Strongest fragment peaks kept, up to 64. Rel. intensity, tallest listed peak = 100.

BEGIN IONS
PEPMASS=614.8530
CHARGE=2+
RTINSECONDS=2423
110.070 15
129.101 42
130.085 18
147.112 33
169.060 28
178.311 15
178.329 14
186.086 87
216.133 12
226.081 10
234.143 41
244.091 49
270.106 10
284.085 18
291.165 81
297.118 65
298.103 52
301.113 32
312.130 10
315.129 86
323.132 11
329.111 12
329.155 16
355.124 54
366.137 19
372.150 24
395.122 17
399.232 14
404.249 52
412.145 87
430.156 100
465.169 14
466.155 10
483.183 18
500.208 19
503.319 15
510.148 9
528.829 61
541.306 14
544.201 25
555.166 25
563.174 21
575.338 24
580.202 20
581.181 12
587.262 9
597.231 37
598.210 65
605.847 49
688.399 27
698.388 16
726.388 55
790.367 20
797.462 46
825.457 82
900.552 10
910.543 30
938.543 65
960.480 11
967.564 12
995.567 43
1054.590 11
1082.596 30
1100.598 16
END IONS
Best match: GDRLVGQVLGSK [99%]
Modifications: none | Chemical formula: C52H93N17O17 | Calculated monoisotopic mass: 1227.6935 Da | Share of listed intensity explained: 42% | Bonds covered: 8 of 11 | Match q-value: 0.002 | Measured neutral mass: 1227.691 Da
Peaks accounted for: y1-H2O 129.10, y1-NH3 130.09, y1 147.11, y2-H2O 216.13, y2 234.14, y3 291.17, b3-NH3 312.13, b3 329.16, y4 404.25, y5 503.32, y10^2+ 528.83, b5 541.31, precursor-H2O^2+ 605.85, y7 688.40, a7 698.39, b7 726.39, a8 797.46, b8 825.46, y9 900.55, a9 910.54, b9 938.54, a10 967.56, b10 995.57, b11 1082.60

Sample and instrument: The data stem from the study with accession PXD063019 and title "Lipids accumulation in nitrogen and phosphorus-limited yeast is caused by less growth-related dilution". Species in the dataset: Yarrowia lipolytica and Rhodotorula toruloides. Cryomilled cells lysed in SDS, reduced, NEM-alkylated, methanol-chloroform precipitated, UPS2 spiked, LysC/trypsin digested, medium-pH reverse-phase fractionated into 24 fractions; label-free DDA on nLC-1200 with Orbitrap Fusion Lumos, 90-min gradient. The sample: strain: IFO0880; material: cells; method: label-free data-dependent acquisition, Orbitrap Fusion Lumos. Cleaved with trypsin. Peptides were fragmented with HCD.